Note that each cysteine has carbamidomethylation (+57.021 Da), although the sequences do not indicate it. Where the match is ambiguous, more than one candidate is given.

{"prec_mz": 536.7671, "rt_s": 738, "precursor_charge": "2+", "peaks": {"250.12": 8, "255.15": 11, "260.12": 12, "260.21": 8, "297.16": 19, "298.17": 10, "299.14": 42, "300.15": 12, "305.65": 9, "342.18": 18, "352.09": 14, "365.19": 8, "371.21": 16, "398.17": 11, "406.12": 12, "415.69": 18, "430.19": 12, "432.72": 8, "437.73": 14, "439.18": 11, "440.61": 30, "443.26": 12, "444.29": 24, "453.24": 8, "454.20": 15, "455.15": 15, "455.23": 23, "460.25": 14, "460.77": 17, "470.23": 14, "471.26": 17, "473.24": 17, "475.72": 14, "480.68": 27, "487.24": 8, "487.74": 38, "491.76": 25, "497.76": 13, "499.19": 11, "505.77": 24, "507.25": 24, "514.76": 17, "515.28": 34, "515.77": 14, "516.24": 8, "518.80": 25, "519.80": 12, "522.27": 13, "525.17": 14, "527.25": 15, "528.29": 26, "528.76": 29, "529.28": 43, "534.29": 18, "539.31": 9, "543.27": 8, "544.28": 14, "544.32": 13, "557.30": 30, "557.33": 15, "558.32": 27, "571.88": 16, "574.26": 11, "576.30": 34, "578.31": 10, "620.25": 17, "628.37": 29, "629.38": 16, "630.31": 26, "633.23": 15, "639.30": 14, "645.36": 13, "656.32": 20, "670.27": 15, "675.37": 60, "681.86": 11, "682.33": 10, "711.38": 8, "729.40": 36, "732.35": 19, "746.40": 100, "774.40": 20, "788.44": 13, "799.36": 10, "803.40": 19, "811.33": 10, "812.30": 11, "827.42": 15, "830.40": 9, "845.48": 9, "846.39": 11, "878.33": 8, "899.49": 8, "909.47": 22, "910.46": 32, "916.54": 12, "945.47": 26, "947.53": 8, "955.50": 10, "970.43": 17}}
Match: YYAVDKEGK, probability 98%
Mods: none
Theoretical neutral mass: 1071.5237 Da
Precursor mass error: -3.8 ppm
Cleavages seen: 4 of 8
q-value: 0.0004
Observed mass: 1071.520 Da
Residues whose order the peaks leave open: D5-K9
Peak assignments: 299.14 a2, 365.19 y7-NH3 2+, 398.17 b3, 443.26 y4-H2O, 455.23 y8 2+, 576.30 y5, 675.37 y6, 746.40 y7, 909.47 y8

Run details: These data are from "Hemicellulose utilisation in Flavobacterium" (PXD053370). The sample was taken from Flavobacterium sp. F52. The sample: material: whole cells; medium: minimal A medium with glucose. Enzyme: trypsin. Source instrument: Orbitrap Fusion.